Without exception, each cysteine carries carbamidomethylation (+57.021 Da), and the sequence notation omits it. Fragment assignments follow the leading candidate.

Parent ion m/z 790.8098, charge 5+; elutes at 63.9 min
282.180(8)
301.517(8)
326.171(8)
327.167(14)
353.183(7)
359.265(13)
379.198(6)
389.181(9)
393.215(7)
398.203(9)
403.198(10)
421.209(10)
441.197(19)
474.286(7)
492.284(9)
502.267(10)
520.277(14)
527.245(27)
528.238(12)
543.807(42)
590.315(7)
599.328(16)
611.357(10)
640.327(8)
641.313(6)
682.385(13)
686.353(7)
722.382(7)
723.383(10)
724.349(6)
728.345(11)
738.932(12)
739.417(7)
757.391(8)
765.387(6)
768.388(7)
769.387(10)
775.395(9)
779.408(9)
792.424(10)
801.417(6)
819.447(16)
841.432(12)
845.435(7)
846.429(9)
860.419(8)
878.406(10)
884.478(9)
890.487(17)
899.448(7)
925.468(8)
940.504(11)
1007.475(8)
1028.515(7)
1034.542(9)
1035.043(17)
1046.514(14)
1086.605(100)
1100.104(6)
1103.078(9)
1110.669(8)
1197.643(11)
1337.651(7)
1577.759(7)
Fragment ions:
- 359.265: y3
- 474.286: y4
- 611.357: y5
- 682.385: y6
- 819.447: y7
- 890.487: y8
- 1086.605: y10
- 543.807: y10^2+
- 779.408: y14^2+
- 884.478: y16^2+
- 1034.542: y20^2+
- 1103.078: y21^2+
- 520.277: b5
- 775.395: b8
- 846.429: b9
- 1046.514: b11
- 1197.643: y11-NH3
- 282.180: b3-H2O
- 502.267: b5-H2O
- 599.328: b6-H2O
- 686.353: b7-H2O
- 757.391: b8-H2O
- 899.448: b10-H2O
- 1028.515: b11-H2O
- 492.284: a5
- 326.171: PLD internal
- 327.167: PSAA internal
- 398.203: PSAAA internal
- 421.209: SIGY internal
- 441.197: PLDD internal
- 527.245: PSAAAE internal
- 1035.043: y20^2+ isotope
Proposed peptide: VSIGYPSAAAELQMLDVHGGVSPLDDLQPVAHAHDIVK
Match probability: 0.90
PTMs: none
Molecular formula: C175H277N47O55S
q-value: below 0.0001
Protein match: MoxR family ATPase (OGH68_09145, A0ABY6I7C0)
Location: 179-216
Observed mass: 3949.013 Da

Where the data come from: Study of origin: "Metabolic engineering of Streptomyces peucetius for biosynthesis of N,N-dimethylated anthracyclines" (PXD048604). In terms of species, the sample is from Streptomyces peucetius subsp. caesius. Digestion was done with trypsin. MS2 spectra: HCD, acquired on Q Exactive HF.